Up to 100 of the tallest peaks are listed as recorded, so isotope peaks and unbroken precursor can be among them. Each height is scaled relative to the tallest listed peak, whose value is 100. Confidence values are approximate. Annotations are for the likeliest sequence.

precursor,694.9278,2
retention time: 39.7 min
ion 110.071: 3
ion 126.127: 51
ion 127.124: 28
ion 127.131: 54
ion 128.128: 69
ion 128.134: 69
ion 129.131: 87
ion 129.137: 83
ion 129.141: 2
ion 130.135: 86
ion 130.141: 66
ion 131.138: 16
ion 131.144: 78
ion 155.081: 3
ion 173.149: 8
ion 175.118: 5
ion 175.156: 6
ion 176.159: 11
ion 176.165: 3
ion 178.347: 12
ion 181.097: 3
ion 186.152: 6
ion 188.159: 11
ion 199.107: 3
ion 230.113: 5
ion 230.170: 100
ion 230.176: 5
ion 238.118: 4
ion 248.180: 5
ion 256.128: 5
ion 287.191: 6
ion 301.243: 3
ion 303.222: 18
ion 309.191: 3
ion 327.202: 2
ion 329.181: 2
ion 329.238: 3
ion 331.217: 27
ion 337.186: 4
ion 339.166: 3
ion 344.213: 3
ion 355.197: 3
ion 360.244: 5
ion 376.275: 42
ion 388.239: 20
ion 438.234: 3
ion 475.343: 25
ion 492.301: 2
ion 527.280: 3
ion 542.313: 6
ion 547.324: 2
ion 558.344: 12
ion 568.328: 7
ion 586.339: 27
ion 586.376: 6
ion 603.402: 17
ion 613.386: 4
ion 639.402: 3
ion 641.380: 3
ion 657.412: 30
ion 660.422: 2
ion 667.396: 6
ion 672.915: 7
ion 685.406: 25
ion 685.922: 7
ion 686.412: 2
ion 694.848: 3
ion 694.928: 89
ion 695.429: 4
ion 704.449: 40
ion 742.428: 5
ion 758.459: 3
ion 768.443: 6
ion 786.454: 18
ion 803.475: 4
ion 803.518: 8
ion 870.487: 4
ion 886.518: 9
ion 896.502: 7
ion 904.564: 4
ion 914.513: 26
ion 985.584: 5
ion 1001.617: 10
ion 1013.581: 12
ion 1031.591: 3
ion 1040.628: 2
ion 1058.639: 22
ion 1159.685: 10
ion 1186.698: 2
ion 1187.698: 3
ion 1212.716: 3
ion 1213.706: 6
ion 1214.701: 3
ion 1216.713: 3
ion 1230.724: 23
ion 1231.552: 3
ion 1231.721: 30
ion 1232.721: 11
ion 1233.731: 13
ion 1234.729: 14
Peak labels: {"376.275": "y1", "475.343": "y2", "603.402": "y3", "704.449": "y4", "803.518": "y5", "904.564": "y6", "1001.617": "y7", "1058.639": "y8", "331.217": "b1", "388.239": "b2", "586.339": "b4", "685.406": "b5", "786.454": "b6", "914.513": "b7", "1013.581": "b8", "586.376": "y3-NH3", "344.213": "y4-NH3^2", "1040.628": "y8-H2O", "568.328": "b4-H2O", "667.396": "b5-H2O", "768.443": "b6-H2O", "896.502": "b7-H2O", "303.222": "a1", "360.244": "a2", "558.344": "a4", "657.412": "a5", "758.459": "a6", "886.518": "a7", "985.584": "a8", "685.922": "precursor-H2O^2", "694.928": "precursor^2", "155.081": "internal-GP", "181.097": "internal-PT-H2O", "199.107": "internal-PT", "230.113": "internal-TQ", "238.118": "internal-GPT-H2O", "256.128": "internal-GPT", "329.181": "internal-VTQ", "355.197": "internal-GPTV", "527.280": "internal-PTVTQ", "230.170": "tag ion", "126.127": "tag reporter", "127.124": "tag reporter", "127.131": "tag reporter", "128.128": "tag reporter", "128.134": "tag reporter", "129.131": "tag reporter", "129.137": "tag reporter", "129.141": "tag reporter", "130.135": "tag reporter", "130.141": "tag reporter", "131.138": "tag reporter", "131.144": "tag reporter", "686.412": "b5 M+1", "695.429": "precursor^2 M+1"}
Putative peptide: (tmt)-TGPTVTQVK(tmt)
Probability: 0.99
Chemical formula: C56[13C]8H111N13[15N]2O18
Calculated monoisotopic mass: 1387.8441 Da
Bond coverage: 8 of 8
Protein match: Treacle protein (TCOF1, Q13428)
Position in protein: 747-755
Protein's organism: Homo sapiens
Order taken from the database: none

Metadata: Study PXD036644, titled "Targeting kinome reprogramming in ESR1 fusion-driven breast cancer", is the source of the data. The study covers Homo sapiens and Mus musculus. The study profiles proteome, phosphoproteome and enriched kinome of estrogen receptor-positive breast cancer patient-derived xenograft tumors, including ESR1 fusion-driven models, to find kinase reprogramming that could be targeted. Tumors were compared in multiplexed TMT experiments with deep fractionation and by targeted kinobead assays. Conditions of this sample: material: patient-derived xenograft tumor; clinical group: ER-positive breast cancer; fraction: 04. The peptides come from proteins digested with trypsin. Instrument = LTQ Orbitrap; fragmentation = HCD.